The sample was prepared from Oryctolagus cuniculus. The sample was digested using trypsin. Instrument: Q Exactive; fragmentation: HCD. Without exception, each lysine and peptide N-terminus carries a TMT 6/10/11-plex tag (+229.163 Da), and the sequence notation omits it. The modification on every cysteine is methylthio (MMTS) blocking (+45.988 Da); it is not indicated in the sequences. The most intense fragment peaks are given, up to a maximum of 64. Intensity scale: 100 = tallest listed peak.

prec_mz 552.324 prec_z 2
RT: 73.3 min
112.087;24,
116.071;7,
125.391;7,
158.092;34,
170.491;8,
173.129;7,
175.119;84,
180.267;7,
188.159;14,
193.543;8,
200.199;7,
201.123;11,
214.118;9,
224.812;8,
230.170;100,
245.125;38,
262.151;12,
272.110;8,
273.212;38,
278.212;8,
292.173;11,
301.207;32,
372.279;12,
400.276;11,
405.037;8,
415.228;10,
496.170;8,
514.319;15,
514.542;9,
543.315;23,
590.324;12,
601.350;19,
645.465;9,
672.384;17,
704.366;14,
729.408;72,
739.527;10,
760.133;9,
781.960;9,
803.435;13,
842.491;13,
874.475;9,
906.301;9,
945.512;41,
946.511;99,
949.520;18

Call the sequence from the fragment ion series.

From precursor m/z 552.324 and charge 2+, the neutral mass comes to 1102.633 Da.

We read the y series from the C-terminus, starting from water plus a proton (19.018):
y1 175.119: +156.101 = R
y2 262.151: +87.032 = S
y 590.324: +328.173 = a gap that this step does not resolve
y 704.366: +114.042 = N
y 803.435: +99.069 = V
Taking the last y ion from MH+ leaves 300.21 = A with the terminal +229.16

The b ions, taken from the N-terminus, build up from a proton (1.007):
b1 301.207: +300.200 = A with the terminal +229.16
b2 400.276: +99.069 = V
b3 514.319: +114.043 = N
b4 601.350: +87.031 = S
b5 672.384: +71.034 = A
b6 729.408: +57.024 = G
b7 842.491: +113.083 = L/I
The last b ion falls 243.14 short of MH+ minus water, which corresponds to perhaps R + S (order unknown)

So the match is AVNSAGISR, and its mass works out to 1102.630 Da. Telling L from I takes more than these masses.

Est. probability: 0.99
Interpreted peaks: 175.119: y_1, 262.151: y_2, 590.324: y_6, 704.366: y_7, 803.435: y_8, 301.207: b_1, 400.276: b_2, 514.319: b_3, 601.350: b_4, 672.384: b_5, 729.408: b_6, 842.491: b_7, 158.092: y_1-17, 245.125: y_2-17, 415.228: y_4-17, 273.212: a_1, 372.279: a_2, 543.315: prec-18^2, 173.129: int IS-28, 201.123: int IS, 214.118: int VN, 112.087: imm. R-17, 230.170: whole tag